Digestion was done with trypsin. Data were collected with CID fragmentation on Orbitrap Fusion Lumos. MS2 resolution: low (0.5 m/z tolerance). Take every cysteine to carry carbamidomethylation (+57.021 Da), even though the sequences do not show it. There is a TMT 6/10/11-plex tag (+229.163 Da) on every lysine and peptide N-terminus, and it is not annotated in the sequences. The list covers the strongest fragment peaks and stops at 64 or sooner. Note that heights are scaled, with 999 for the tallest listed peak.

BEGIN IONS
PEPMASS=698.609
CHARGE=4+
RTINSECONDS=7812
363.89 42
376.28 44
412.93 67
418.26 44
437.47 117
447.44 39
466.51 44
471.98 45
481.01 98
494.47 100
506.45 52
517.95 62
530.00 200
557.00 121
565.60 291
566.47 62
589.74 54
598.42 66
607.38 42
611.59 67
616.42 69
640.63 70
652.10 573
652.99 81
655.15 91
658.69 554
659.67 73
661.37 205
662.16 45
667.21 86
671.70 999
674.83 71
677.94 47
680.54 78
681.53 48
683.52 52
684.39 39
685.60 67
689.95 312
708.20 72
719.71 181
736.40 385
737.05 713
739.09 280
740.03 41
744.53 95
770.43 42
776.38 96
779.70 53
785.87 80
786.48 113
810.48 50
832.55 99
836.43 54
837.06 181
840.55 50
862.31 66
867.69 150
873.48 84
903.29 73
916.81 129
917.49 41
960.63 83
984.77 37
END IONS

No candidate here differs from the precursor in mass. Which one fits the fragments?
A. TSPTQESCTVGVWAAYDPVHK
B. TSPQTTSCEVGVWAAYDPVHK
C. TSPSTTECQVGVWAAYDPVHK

A, TSPTQESCTVGVWAAYDPVHK.

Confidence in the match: near certain, 99%
What each peak is: b10-H2O++ = 652.10 | y9++ = 658.69 | y11++ = 736.40 | y8++ = 565.60 | b12++ = 739.09 | y7++ = 530.00 | b14++ = 867.69 | y14++ = 916.81 | b6++ = 437.47 | y6++ = 494.47 | b5 = 744.53 | b6 = 873.48 | y12++ = 785.87 | b4 = 616.42 | b4-H2O = 598.42 | y13++ = 836.43 | y1 = 376.28 | b2 = 418.26